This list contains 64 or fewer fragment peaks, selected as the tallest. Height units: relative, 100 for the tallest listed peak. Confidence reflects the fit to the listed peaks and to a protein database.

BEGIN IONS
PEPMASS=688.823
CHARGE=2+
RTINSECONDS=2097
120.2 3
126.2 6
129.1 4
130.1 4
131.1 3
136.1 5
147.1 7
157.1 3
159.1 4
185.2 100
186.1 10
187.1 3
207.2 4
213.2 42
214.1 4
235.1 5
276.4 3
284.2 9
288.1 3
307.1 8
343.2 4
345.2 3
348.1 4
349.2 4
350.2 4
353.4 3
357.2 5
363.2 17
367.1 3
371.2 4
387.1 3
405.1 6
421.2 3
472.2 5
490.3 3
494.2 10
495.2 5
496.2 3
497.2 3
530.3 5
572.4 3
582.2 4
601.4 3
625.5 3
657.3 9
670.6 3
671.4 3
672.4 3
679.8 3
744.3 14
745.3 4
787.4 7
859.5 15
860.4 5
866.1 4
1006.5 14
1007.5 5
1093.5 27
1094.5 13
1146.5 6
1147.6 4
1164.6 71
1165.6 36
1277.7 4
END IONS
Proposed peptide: VIASFDSYMSEK (prob. 99%)
PTMs: none | Theoretical neutral mass: 1375.6330 Da | Matched intensity: 75% | Cleavages seen: 10 of 11 | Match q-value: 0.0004 | Protein's organism: Ruminiclostridium cellulolyticum | Residues whose order the peaks leave open: S10-E11
Assigned peaks: 185.2 -> a2, 1164.6 -> y10, 213.2 -> b2, 1165.6 -> y10 13C, 1093.5 -> y9, 363.2 -> y3, 859.5 -> y7, 1006.5 -> y8, 744.3 -> y6, 1094.5 -> y9 13C, 494.2 -> y4, 284.2 -> b3, 657.3 -> y5, 147.1 -> y1, 1146.5 -> y10-H2O, 136.1 -> immonium Y, 1007.5 -> y8 13C, 860.4 -> y7 13C, 129.1 -> y1-H2O, 745.3 -> y6 13C, 1277.7 -> y11, 371.2 -> b4, 1147.6 -> y10-H2O 13C, 343.2 -> a4, 679.8 -> prec-H2O++, 490.3 -> a5, 120.2 -> immonium F, 345.2 -> y3-H2O, 353.4 -> b4-H2O

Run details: The proteins had been digested by trypsin. Run on LTQ Orbitrap Elite, fragmented with HCD. Fragment masses are of low resolution, good to about 0.5 m/z.